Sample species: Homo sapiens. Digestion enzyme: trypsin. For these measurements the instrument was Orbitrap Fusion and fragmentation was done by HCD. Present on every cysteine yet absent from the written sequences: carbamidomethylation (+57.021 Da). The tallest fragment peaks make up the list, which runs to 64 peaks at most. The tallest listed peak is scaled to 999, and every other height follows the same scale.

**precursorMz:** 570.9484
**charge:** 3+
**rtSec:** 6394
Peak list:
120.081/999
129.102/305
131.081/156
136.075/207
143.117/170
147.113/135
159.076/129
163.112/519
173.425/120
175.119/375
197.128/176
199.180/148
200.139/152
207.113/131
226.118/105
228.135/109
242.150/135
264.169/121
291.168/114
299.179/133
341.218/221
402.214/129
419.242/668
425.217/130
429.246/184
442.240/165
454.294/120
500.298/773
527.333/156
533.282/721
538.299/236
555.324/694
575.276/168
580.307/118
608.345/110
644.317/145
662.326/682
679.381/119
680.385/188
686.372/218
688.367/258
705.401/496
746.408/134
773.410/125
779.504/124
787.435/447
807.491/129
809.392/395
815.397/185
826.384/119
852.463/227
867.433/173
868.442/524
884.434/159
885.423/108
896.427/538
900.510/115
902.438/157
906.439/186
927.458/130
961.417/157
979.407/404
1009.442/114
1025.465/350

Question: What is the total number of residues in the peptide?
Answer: 14 residues in total.

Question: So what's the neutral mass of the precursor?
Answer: First m/z − 1.00728, then × 3: 1709.823 Da.

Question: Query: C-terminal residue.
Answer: Arginine, symbol R.

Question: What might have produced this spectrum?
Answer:
1) KAQNIMESFENPFR - confident

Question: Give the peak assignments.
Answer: 120.081 is imm. F, 175.119 is y1, 200.139 is b2, 228.135 is int. NI, 402.214 is y3-NH3, 419.242 is y3, 425.217 is b4-NH3, 442.240 is b4, 527.333 is a5, 533.282 is y4, 538.299 is b5-NH3, 555.324 is b5, 644.317 is y5-H2O, 662.326 is y5, 686.372 is b6, 809.392 is y6, 815.397 is b7, 884.434 is b8-H2O, 885.423 is b8-NH3, 896.427 is y7, 902.438 is b8, 1025.465 is y8

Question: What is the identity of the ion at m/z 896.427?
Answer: What appears at m/z 896.427 is y7, namely the last 7 residues (SFENPFR), charge 1+.

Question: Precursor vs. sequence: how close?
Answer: Compared with the calculated m/z (570.9471), the error amounts to +2.2 ppm.

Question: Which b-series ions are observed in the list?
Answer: b2, b4, b5, b6, b7 and b8.